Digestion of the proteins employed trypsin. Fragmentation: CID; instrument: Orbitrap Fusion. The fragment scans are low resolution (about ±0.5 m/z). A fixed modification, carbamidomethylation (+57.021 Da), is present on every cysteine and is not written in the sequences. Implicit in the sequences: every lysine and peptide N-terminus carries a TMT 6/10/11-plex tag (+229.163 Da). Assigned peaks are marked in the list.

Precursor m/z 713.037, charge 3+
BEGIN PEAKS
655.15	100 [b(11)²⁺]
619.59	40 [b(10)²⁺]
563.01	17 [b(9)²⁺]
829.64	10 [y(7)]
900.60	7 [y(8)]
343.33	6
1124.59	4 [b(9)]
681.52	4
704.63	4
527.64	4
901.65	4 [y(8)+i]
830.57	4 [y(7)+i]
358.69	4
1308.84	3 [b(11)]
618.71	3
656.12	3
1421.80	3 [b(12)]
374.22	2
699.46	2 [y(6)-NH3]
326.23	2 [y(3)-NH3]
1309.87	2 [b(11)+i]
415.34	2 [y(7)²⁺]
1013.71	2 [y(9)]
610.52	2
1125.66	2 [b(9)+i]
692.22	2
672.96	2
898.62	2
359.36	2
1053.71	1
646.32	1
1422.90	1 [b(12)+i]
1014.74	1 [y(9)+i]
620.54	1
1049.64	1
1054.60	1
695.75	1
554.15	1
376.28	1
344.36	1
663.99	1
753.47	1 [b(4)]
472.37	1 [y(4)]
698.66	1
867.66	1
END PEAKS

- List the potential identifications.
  {"LSYCGGGEALAIPFEPAR": 0.99}

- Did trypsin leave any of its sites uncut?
  The peptide contains none.

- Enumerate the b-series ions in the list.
  b4, b9, b10, b11 and b12.

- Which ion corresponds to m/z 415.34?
  At m/z 415.34 the ion is y(7)²⁺, which denotes the last 7 residues (IPFEPAR), charge 2+.

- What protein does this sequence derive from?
  UPF0598 protein C8orf82 homolog (Q8VE95), residues 129 to 146.